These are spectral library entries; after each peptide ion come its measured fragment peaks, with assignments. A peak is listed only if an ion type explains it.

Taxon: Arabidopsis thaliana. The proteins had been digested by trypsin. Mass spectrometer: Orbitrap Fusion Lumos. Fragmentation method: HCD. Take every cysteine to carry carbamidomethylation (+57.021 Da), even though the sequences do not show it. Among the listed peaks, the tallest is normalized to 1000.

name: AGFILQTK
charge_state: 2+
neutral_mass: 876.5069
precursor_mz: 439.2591
peaks:
- [120.081, 1000, "immonium F"]
- [129.102, 424, "y(1)-H2O"]
- [130.086, 225, "y(1)-NH3"]
- [147.113, 599, "y(1)"]
- [248.161, 190, "y(2)"]
- [276.135, 158, "b(3)"]
- [489.304, 525, "y(4)"]
- [602.389, 315, "y(5)"]
- [806.478, 140, "y(7)"]
Confidence in the match: high

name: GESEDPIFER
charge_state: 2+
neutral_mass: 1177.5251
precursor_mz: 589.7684
peaks:
- [159.075, 243, "a(2)"]
- [175.118, 91, "y(1)"]
- [187.070, 272, "b(2)"]
- [189.086, 88, "internal-ES-CO"]
- [199.070, 52, "internal-ES-H2O"]
- [217.081, 131, "internal-ES"]
- [256.091, 70, "b(3)-H2O"]
- [274.102, 55, "b(3)"]
- [304.161, 40, "y(2)"]
- [314.099, 42, "internal-SED-H2O"]
- [331.186, 86, "y(5)++"]
- [332.108, 120, "internal-SED"]
- [385.136, 34, "b(4)-H2O"]
- [388.699, 22, "y(6)++"]
- [434.203, 21, "y(3)-NH3"]
- [451.229, 141, "y(3)"]
- [564.314, 53, "y(4)"]
- [644.341, 28, "y(5)-NH3"]
- [661.366, 1000, "y(5)"]
- [776.394, 276, "y(6)"]
- [887.430, 24, "y(7)-H2O"]
- [905.436, 87, "y(7)"]
- [992.468, 318, "y(8)"]
Confidence in the match: high

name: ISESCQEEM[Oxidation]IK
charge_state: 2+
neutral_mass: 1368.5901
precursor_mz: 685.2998
peaks:
- [129.102, 262, "y(1)-H2O"]
- [133.043, 269, "immonium C(cam)"]
- [147.112, 618, "y(1)"]
- [173.128, 636, "a(2)"]
- [201.123, 787, "b(2)"]
- [312.155, 277, "b(3)-H2O"]
- [376.128, 274, "internal-SCQ"]
- [407.236, 435, "y(3)"]
- [536.276, 291, "y(4)"]
- [665.323, 679, "y(5)"]
- [793.368, 584, "y(6)"]
- [889.415, 290, "y(7)-CH4SO"]
- [953.411, 478, "y(7)"]
- [976.443, 791, "y(8)-CH4SO"]
- [1040.442, 1000, "y(8)"]
- [1105.490, 486, "y(9)-CH4SO"]
- [1169.482, 554, "y(9)"]
- [1192.510, 497, "y(10)-CH4SO"]
- [1256.513, 906, "y(10)"]
Confidence in the match: high